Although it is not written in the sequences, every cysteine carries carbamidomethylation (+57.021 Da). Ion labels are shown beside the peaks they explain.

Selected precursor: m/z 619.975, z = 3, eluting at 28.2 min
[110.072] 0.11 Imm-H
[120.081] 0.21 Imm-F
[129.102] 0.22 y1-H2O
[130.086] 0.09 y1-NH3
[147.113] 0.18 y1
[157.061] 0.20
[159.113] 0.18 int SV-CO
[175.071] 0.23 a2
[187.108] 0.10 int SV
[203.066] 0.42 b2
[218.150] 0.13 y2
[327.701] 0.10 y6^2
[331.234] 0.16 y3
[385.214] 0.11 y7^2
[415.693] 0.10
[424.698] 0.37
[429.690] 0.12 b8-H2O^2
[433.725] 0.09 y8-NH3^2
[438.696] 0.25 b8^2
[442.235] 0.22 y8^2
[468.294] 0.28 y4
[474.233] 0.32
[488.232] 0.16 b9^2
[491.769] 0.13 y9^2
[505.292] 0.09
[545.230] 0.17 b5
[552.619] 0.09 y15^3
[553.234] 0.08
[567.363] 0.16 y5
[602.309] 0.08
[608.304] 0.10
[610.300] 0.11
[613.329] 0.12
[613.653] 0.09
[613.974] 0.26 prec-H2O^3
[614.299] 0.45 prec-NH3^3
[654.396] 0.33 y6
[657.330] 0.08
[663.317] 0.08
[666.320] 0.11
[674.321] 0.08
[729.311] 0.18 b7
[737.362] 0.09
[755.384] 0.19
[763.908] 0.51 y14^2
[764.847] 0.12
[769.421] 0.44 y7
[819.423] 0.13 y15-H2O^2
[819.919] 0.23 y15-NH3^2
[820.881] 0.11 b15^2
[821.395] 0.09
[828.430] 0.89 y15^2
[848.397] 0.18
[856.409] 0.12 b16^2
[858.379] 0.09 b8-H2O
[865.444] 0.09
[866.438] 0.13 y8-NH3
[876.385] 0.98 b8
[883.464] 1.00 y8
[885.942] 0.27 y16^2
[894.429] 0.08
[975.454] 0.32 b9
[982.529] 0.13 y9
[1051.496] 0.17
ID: SDEGRPSFVNDSVHLAK
Probability: 0.99
Close rivals: none
Modifications: none; Formula: C79H124N24O28; Calculated monoisotopic mass: 1856.9017 Da; Intensity explained: 78%; Backbone bonds with an ion: 14 of 16; Measured neutral mass: 1856.903 Da; Residues the ladder does not order: G4-R5, P6-S7

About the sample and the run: Recorded for this sample: run type: standard. The technique used to fragment the peptides was HCD. The peptides are synthetic standards.